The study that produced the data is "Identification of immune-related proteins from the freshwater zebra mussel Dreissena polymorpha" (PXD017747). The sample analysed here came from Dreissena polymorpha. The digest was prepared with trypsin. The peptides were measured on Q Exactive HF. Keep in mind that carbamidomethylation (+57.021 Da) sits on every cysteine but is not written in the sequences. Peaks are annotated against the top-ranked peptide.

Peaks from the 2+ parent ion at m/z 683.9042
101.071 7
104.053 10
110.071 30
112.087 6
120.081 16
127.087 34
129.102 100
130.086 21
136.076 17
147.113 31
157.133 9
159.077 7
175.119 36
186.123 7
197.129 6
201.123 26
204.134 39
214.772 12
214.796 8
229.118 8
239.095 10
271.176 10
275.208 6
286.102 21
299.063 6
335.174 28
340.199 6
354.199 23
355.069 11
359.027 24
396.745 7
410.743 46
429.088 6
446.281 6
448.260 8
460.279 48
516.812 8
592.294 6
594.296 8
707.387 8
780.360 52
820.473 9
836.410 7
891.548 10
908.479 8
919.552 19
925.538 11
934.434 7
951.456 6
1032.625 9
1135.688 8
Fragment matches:
y1-18	129.102
b9^2+	460.279
b8^2+	410.743
y2	204.134
y1	147.113
imm. H	110.071
y3	335.174
b7^2+	354.199
y1-17	130.086
b9	919.552
y9	925.538
imm. M	104.053
a9	891.548
b8	820.473
b10	1032.625
y4	448.260
b7	707.387
b10^2+	516.812
y2-18	186.123
imm. R-17	112.087
Candidates, best first:
#1 TALRGHAIVLMGK | 0.99
Elemental formula: C60H107N19O15S | Explained intensity: 54% | Cleavages seen: 7 of 12 | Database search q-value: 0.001 | Protein match: Large ribosomal subunit protein uL10 (DPMN_072991, A0A9D4HD77) | Species: Dreissena polymorpha | Residues whose order the peaks leave open: T1-R4, G5-A7